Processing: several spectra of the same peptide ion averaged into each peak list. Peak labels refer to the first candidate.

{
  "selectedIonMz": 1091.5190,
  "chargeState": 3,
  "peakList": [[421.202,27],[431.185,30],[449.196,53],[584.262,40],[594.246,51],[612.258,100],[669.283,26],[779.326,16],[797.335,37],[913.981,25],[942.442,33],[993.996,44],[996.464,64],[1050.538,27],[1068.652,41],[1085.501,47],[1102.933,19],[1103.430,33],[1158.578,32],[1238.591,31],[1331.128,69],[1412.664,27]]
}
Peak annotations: y10 (1068.652); y17^2+ (913.981); y18^2+ +C(+57.02) (993.996); y19^2+ +I (1050.538); y21^2+ +SE (1158.578); y22^2+ +C(+57.02) (1238.591); y24^2+ +GQ (1331.128); y25^2+ +Y (1412.664); y26^3+ +Y (996.464); b4 (449.196); b5 +Y (612.258); b6 +G (669.283); b7 +Q (797.335); b19^2+ (1102.933); b4-18 (431.185); b5-18 (594.246); b7-18 (779.326); a4 (421.202); a5 (584.262); parent-18^3+ (1085.501); b19^2+ iso1 (1103.430)
Interpretation: EGVYYGQC(+57.02)SEIC(+57.02)GTNHAFMPIVVEAVTLK
Match probability: 0.90
Runners-up: -
Modified residues: carbamidomethylation on C8 and carbamidomethylation on C12
Explained intensity: 96%
Bond coverage: 10 of 28
Species: Zea mays

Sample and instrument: Taxon: Zea mays. Ion dissociation was performed by CID.